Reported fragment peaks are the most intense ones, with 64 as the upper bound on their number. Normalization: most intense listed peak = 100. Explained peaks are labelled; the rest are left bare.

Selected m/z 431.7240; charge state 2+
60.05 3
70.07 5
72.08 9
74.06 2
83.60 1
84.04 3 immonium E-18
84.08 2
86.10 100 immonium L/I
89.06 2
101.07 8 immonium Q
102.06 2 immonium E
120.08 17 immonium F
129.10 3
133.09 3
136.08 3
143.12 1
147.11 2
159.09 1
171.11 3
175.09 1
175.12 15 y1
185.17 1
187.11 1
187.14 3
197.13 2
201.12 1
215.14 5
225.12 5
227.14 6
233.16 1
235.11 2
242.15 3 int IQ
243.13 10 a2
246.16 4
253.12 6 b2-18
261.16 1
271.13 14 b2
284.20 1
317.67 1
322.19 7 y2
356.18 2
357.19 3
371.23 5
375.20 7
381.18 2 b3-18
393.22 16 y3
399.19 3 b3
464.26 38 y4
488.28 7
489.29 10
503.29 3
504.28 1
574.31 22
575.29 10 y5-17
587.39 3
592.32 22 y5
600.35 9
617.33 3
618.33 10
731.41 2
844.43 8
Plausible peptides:
  (fo)-EIQAAFR | 75%
Precursor neutral mass: 861.433 Da

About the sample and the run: In terms of species, the sample is from Arabidopsis thaliana. The sample: strain: Col-0; material: root; treatment: biotin 150 µM, 1 h; extract: streptavidin pull-down of biotinylated proteins. The digest was prepared with trypsin. Instrument: Q Exactive HF. The peak lists were processed by MaxQuant, which moves fragments of known charge to their 1+ m/z.